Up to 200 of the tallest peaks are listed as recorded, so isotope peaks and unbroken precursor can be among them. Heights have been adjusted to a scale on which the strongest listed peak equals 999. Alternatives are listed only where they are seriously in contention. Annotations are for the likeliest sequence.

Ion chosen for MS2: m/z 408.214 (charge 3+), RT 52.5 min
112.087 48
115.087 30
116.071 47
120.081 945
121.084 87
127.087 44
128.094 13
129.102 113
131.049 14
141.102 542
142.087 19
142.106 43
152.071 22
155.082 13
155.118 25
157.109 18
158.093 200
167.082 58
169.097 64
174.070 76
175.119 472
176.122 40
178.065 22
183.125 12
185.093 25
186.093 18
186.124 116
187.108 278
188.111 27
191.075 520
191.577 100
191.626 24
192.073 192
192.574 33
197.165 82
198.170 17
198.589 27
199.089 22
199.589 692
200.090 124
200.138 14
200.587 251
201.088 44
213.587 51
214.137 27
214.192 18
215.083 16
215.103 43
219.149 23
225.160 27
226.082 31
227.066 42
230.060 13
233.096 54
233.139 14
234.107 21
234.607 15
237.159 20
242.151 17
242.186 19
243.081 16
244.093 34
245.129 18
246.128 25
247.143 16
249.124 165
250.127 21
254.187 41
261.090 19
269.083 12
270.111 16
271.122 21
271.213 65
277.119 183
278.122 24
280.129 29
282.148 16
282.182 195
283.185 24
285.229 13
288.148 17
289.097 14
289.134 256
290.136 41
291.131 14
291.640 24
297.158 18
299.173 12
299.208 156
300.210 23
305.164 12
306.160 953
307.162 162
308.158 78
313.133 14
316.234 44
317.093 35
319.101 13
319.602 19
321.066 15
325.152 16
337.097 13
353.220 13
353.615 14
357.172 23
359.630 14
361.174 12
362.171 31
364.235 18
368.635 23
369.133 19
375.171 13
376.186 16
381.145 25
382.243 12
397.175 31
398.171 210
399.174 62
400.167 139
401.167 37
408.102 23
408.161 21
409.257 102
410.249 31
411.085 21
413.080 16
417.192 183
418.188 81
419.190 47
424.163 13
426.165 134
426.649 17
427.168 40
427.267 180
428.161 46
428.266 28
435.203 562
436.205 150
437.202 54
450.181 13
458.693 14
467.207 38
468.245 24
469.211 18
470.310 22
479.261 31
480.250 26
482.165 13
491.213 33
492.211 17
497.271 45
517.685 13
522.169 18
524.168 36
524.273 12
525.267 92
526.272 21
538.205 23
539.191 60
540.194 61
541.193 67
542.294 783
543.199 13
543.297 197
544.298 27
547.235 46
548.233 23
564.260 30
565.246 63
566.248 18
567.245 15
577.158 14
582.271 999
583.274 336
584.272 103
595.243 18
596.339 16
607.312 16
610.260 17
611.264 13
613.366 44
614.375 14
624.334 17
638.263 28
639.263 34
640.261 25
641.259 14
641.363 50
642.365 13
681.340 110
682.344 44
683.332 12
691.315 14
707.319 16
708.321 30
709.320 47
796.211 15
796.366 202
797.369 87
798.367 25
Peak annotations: 112.087 -> R-NH3 immonium, 120.081 -> F immonium, 121.084 -> F immonium M+1, 141.102 -> b2-H2O²⁺, 157.109 -> y1-H2O, 158.093 -> y1-NH3, 175.119 -> y1, 176.122 -> y1 M+1, 186.124 -> b1, 187.108 -> internal DV-CO, 188.111 -> internal DV-CO M+1, 214.137 -> b3²⁺, 215.103 -> internal DV, 219.149 -> internal VF-CO, 233.096 -> internal EM-CO, 242.151 -> internal LQ, 243.081 -> internal EM-H2O, 244.093 -> internal QD, 247.143 -> internal VF, 249.124 -> internal FE-CO, 250.127 -> internal FE-CO M+1, 261.090 -> internal EM, 271.213 -> a2, 277.119 -> internal FE, 278.122 -> internal FE M+1, 282.182 -> b2-NH3, 283.185 -> b2-NH3 M+1, 288.148 -> y2-H2O, 289.134 -> y2-NH3, 290.136 -> y2-NH3 M+1, 291.640 -> y4²⁺, 299.208 -> b2, 300.210 -> b2 M+1, 306.160 -> y2, 307.162 -> y2 M+1, 362.171 -> internal DVF, 376.186 -> internal VFE, 408.161 -> internal FEM, 417.192 -> y3-H2O, 427.267 -> b3, 428.266 -> b3 M+1, 435.203 -> y3, 436.205 -> y3 M+1, 491.213 -> internal DVFE, 525.267 -> b4-NH3, 526.272 -> b4-NH3 M+1, 542.294 -> b4, 543.297 -> b4 M+1, 544.298 -> b4 M+2, 564.260 -> y4-H2O, 565.246 -> y4-NH3, 566.248 -> y4-NH3 M+1, 582.271 -> y4, 583.274 -> y4 M+1, 584.272 -> y4 M+2, 613.366 -> a5, 614.375 -> a5 M+1, 624.334 -> b5-NH3, 641.363 -> b5, 642.365 -> b5 M+1, 681.340 -> y5, 682.344 -> y5 M+1, 796.366 -> y6, 797.369 -> y6 M+1, 798.367 -> y6 M+2
Call: [Carbamidomethyl]-KLQDVFEMR
Posterior probability: 0.65
Other candidates: K[Carbamidomethyl]LQDVFEMR, probability 0.25
Precursor neutral mass: 1221.620 Da

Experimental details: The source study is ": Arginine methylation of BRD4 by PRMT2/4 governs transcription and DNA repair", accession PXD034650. In terms of species, the sample is from Homo sapiens. Recorded for this sample: strain: HEK293T; material: Myc-BRD4 immunoprecipitate gel band; genotype: overexpression of Myc-BRD4. Cleavage enzyme: trypsin. These are HCD spectra acquired on Orbitrap Fusion Lumos.